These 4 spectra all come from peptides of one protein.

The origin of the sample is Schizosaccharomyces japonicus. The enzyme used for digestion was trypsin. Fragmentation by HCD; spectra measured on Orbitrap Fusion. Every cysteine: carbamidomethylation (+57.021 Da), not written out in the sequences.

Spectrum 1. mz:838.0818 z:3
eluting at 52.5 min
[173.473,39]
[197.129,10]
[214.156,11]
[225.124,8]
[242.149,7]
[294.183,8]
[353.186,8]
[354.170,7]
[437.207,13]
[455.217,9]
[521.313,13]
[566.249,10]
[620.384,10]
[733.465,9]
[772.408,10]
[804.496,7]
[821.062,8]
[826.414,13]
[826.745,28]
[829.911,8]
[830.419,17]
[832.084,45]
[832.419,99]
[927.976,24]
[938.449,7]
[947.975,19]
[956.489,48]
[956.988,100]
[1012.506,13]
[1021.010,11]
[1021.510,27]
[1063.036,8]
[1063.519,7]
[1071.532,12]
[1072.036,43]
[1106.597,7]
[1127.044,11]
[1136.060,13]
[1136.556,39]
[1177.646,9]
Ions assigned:
294.183 → y2 +FK
521.313 → y4 +NL
620.384 → y5 +V
733.465 → y6 +L
804.496 → y7 +A
1177.646 → y11
772.408 → y14^2 +NHD
829.911 → y15^2 +D
927.976 → y17^2 +PV
956.489 → y18^2 +G
1021.010 → y19^2 +E
1071.532 → y20^2 +T
1136.060 → y21^2 +E
242.149 → b2 +QL
947.975 → y18-NH3^2
1012.506 → y19-NH3^2
1063.036 → y20-NH3^2
1127.044 → y21-H2O^2
225.124 → b2-NH3
353.186 → b3-H2O
354.170 → b3-NH3
455.217 → b4-NH3
214.156 → a2
832.084 → precursor-H2O^3
832.419 → precursor-NH3^3
197.129 → int. PV
956.988 → y18^2 isotope
Top hit: QLETEGPVDNHDASTNALVNLFK
Estimated probability: 99%
Could also be: n/a

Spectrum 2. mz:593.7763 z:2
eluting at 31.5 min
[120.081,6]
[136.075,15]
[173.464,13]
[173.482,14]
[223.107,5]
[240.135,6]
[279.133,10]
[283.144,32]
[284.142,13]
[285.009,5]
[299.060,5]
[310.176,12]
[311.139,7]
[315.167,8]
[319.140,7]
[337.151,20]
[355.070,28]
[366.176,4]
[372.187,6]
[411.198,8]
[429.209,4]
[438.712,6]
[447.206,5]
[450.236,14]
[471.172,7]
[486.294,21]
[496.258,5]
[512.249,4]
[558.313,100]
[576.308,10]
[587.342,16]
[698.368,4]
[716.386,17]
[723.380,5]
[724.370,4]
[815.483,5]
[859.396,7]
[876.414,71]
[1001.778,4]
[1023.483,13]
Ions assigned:
486.294 → y4
587.342 → y5 +T
716.386 → y6 +E
876.414 → y7 +C
438.712 → y7^2
1023.483 → y8 +F
512.249 → y8^2
311.139 → b2 +YF
471.172 → b3 +C
698.368 → y6-H2O
859.396 → y7-NH3
283.144 → a2
120.081 → imm. F
136.075 → imm. Y
Top hit: YFCETPLEK
Estimated probability: 99%
Could also be: n/a

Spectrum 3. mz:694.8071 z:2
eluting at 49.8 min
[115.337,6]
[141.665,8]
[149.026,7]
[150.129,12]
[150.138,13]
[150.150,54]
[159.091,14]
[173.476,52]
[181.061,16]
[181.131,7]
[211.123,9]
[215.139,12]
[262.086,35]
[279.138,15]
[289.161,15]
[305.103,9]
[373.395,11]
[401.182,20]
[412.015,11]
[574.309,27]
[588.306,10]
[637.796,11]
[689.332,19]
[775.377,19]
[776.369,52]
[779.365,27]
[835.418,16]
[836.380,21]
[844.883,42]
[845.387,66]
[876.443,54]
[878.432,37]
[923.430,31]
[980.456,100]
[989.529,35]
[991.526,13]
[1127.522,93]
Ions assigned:
289.161 → y3 +GGR
574.309 → y5 +WV
689.332 → y6 +D
776.369 → y7 +S
923.430 → y8 +F
980.456 → y9 +G
1127.522 → y10 +F
262.086 → b2 +NM[+15.9949]
401.182 → int. DWV
159.091 → imm. W
Top hit: NM[+15.9949]FGFSDWVGGR
Estimated probability: 99%
Could also be: n/a

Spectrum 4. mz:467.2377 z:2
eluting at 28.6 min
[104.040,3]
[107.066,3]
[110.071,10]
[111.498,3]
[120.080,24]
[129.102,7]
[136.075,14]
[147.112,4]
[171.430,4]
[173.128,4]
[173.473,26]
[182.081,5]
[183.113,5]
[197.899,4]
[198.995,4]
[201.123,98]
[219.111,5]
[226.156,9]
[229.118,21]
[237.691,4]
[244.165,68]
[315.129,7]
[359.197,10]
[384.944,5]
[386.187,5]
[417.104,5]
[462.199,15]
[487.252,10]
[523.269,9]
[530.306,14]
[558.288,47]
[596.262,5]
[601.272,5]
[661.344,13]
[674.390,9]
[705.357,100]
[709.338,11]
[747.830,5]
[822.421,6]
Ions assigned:
147.112 → y1 +K
244.165 → y2 +P
359.197 → y3 +D
487.252 → y4 +Q
558.288 → y5 +A
705.357 → y6 +F
229.118 → b2 +DL
129.102 → y1-H2O
226.156 → y2-H2O
201.123 → a2
219.111 → int. FA
315.129 → int. AQD
462.199 → int. FAQD
120.080 → imm. F
Top hit: DLFAQDPK
Estimated probability: 99%
Could also be: n/a

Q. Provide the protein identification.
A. Glucose-6-phosphate isomerase (pgi1, B6JWR1).

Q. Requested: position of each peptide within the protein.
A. DLFAQDPK (30-37), NMFGFSDWVGGR (267-278), YFCETPLEK (311-319), QLETEGPVDNHDASTNALVNLFK (525-547).

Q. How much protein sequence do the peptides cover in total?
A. The protein has 550 residues and they cover 52 of them (9%).